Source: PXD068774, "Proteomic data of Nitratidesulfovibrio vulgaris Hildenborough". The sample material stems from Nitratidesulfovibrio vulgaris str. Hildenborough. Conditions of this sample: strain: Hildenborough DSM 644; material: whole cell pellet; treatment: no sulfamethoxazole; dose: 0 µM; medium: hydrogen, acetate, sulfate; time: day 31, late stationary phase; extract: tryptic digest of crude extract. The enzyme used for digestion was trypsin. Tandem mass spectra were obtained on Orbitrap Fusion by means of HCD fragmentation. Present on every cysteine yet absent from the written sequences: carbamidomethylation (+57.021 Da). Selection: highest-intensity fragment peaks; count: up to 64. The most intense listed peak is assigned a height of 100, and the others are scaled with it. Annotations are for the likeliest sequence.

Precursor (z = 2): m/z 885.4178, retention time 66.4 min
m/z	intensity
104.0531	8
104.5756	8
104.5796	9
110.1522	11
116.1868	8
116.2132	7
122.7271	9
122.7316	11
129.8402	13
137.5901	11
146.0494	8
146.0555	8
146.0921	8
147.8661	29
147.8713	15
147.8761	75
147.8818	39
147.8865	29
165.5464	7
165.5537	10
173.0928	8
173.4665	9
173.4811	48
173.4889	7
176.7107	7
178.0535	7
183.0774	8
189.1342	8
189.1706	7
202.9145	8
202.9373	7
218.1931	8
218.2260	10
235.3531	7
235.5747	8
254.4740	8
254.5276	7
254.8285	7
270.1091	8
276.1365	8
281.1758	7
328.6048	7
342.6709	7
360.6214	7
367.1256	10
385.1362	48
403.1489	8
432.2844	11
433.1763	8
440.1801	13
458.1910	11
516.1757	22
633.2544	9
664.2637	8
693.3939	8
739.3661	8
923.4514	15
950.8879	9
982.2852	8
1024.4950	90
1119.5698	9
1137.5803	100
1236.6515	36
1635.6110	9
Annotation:
432.2844 y4
693.3939 y6
923.4514 y8
1024.4950 y9
1137.5803 y10
1236.6515 y11
403.1489 b4
633.2544 b6
1119.5698 y10-H2O
183.0774 b2-H2O
270.1091 b3-H2O
385.1362 b4-H2O
516.1757 b5-H2O
173.0928 a2
433.1763 int(SDMV)
104.0531 M immonium
Proposed sequence: EASDMVLTDDNFATIK (90%)
Modifications: none
Molecular formula: C75H120N18O29S
Calculated monoisotopic mass: 1768.8189 Da
Matched intensity: 40%
Bonds covered: 7 of 15
Protein match: Cation-transporting ATPase, E1-E2 family (DVU_1993, Q72AJ9)
Protein positions: 683-698
Species: Nitratidesulfovibrio vulgaris
Neutral mass: 1768.821 Da